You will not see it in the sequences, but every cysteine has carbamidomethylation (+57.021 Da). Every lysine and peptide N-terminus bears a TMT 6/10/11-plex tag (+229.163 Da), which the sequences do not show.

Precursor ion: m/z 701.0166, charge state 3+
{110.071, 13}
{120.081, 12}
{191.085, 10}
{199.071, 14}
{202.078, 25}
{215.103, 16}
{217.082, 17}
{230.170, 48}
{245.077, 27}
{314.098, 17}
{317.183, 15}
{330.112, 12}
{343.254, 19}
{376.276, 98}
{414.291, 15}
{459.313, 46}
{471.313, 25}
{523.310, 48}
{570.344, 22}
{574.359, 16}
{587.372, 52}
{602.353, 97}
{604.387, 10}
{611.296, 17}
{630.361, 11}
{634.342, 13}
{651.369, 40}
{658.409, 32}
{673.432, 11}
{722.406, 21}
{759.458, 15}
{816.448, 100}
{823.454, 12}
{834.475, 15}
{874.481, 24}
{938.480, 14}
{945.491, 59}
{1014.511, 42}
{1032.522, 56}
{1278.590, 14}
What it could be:
1. IAGMVDESMDTAQM[+15.9949]K - 99%
Molecular formula: C81[13C]8H151N19[15N]2O30S3
Calculated mass: 2100.0307 Da
Precursor error: -1.3 ppm
Fragment ions: 376.276 [y1]; 523.310 [y2]; 651.369 [y3]; 722.406 [y4]; 823.454 [y5]; 938.480 [y6]; 343.254 [b1]; 414.291 [b2]; 471.313 [b3]; 602.353 [b4]; 816.448 [b6]; 945.491 [b7]; 1032.522 [b8]; 1278.590 [b10]; 459.313 [y2-CH4SO]; 587.372 [y3-CH4SO]; 634.342 [y3-NH3]; 658.409 [y4-CH4SO]; 759.458 [y5-CH4SO]; 874.481 [y6-CH4SO]; 1014.511 [b8-H2O]; 574.359 [a4]; 199.071 [int ES-H2O]; 215.103 [int VD]; 217.082 [int ES]; 245.077 [int DE]; 230.170 [intact tag]

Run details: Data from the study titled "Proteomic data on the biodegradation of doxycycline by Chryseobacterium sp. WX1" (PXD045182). Derived from Chryseobacterium sp. P567. Experimental condition: strain: WX1; material: cells; time: 24 h; medium: doxycycline degradation medium. The peptides come from proteins digested with trypsin. MS2 spectra: HCD, acquired on Orbitrap Exploris 480.